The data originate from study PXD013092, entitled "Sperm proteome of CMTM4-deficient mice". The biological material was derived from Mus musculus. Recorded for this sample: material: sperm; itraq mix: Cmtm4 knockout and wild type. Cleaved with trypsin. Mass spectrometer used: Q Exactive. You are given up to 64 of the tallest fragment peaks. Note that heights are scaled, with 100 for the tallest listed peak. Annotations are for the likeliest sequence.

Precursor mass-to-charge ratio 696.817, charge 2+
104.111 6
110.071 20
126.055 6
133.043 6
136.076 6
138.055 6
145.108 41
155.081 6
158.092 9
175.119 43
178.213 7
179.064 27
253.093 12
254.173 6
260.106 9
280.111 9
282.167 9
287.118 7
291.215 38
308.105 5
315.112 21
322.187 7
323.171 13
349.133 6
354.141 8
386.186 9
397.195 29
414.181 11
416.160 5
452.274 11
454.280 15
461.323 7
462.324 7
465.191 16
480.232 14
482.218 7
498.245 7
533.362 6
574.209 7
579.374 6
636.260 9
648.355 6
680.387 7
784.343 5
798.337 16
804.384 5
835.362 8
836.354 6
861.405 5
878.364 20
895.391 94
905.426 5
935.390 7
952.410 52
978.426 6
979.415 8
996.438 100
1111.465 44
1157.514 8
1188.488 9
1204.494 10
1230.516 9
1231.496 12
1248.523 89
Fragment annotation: y_1 (175.119), y_2 (322.187), y_3 (482.218), y_6 (798.337), y_7 (895.391), y_8 (996.438), y_9 (1111.465), b_1 (282.167), b_2 (397.195), b_3 (498.245), y_1-17 (158.092), y_3-17 (465.191), y_7-17 (878.364), y_8-18 (978.426), y_8-17 (979.415), b_3-18 (480.232), a_1 (254.173), internal PG (155.081), internal C[+57.0215]V (260.106), internal C[+57.0215]F-28 (280.111), internal C[+57.0215]F (308.105), internal PGC[+57.0215] (315.112), internal PGC[+57.0215]V (414.181), internal TPGC[+57.0215] (416.160), internal PGC[+57.0215]VC[+57.0215] (574.209), immonium H (110.071), immonium C(cam) (133.043), tag ion (145.108)
Rank 1: [+144.1021]-HDTPGC[+57.0215]VC[+57.0215]FR
Assignment confidence: 99%
Formula: C55[13C]3H89N18[15N]O17S2 | Theoretical neutral mass: 1391.6196 Da | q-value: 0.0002 | Neutral mass: 1391.619 Da | Order taken from the database: G5-V7